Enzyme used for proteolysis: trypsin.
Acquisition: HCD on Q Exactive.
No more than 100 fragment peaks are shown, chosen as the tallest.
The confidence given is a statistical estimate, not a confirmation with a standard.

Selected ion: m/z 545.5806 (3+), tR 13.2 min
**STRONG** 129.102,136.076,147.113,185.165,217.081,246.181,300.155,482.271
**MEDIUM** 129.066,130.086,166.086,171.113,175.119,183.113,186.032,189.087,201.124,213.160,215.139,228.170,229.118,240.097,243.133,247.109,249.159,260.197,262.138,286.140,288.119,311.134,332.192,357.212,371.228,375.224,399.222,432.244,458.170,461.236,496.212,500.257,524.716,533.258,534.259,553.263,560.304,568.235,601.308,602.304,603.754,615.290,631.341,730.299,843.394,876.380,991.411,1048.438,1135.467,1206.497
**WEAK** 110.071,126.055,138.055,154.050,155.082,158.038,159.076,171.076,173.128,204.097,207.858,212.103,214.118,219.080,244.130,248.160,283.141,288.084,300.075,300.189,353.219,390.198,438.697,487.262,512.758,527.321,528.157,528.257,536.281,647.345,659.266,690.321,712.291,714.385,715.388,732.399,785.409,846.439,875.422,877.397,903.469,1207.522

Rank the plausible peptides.
* VLSEASGDGEHYQDK: 0.99

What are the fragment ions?
110.071 is immonium H; 129.102 is y(1)-H2O; 130.086 is y(1)-NH3; 136.076 is immonium Y; 147.113 is y(1); 185.165 is a(2); 213.160 is b(2); 244.130 is y(2)-H2O; 262.138 is y(2); 288.119 is int. SEA; 300.189 is b(3); 390.198 is y(3); 438.697 is y(7)²⁺; 496.212 is y(8)²⁺; 524.716 is y(9)²⁺; 553.263 is y(4); 568.235 is y(10)²⁺; 603.754 is y(11)²⁺; 659.266 is y(12)-H2O²⁺; 690.321 is y(5); 876.380 is y(7); 991.411 is y(8); 1048.438 is y(9); 1135.467 is y(10); 1206.497 is y(11)

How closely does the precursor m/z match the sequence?
The expected m/z is 545.5813, making the error -1.2 ppm.